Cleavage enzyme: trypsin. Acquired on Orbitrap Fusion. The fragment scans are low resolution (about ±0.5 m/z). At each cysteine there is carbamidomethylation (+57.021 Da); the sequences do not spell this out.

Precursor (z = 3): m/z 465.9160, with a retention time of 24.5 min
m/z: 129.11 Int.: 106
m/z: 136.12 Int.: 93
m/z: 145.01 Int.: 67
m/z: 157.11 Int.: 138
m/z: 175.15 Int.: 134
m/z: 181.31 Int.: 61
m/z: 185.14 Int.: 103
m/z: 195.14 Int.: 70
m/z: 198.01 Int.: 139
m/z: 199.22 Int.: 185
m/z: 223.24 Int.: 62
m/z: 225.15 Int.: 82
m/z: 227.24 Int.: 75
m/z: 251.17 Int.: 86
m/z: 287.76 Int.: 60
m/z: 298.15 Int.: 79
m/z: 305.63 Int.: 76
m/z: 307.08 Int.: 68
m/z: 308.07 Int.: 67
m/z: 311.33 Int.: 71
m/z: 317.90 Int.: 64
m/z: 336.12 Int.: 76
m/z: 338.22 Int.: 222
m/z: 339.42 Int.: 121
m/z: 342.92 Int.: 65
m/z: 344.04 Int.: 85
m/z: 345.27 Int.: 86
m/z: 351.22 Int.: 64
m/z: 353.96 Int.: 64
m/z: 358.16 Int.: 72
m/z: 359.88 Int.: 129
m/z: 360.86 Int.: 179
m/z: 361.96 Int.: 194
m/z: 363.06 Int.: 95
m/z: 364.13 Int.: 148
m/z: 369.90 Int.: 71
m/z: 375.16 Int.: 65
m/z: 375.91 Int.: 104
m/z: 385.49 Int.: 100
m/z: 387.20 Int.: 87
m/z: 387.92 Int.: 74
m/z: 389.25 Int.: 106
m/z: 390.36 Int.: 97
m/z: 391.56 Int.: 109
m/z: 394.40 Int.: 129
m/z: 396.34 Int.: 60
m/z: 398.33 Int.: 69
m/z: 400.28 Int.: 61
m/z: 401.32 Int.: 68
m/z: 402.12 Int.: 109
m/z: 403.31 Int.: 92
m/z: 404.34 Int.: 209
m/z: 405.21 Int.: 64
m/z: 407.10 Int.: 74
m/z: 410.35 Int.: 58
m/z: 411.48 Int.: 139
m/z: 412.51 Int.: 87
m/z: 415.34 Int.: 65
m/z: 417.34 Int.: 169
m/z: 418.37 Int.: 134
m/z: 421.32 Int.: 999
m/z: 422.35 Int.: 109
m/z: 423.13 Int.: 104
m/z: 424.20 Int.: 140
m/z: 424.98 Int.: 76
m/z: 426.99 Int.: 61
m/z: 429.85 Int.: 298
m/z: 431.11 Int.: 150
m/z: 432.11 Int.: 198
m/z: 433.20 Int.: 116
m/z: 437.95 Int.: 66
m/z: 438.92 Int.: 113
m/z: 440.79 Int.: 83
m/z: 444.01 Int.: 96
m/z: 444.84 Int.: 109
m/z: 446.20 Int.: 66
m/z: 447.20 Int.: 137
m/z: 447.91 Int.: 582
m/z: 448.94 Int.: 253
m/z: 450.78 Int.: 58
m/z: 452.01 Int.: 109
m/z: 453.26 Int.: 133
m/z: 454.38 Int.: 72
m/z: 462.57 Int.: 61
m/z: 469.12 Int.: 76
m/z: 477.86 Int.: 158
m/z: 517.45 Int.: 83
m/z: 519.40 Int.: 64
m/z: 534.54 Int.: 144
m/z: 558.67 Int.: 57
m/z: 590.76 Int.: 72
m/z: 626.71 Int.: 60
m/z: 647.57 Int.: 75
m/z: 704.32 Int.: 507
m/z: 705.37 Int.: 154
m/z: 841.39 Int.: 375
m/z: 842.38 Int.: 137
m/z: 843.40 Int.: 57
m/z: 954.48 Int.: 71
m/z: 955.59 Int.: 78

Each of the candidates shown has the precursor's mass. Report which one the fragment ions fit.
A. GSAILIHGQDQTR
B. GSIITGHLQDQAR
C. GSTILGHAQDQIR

Choose A, GSAILIHGQDQTR.

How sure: very strong
Labelled peaks: 421.32 -> y7++; 704.32 -> y6; 841.39 -> y7; 404.34 -> y3; 477.86 -> y8++; 705.37 -> y6 isotope; 534.54 -> y9++; 424.20 -> b5-H2O; 198.01 -> b3-H2O; 157.11 -> y1-H2O; 447.20 -> y12+++; 842.38 -> y7 isotope; 175.15 -> y1; 387.20 -> y3-NH3; 954.48 -> y8; 145.01 -> b2; 405.21 -> y3 isotope; 519.40 -> y4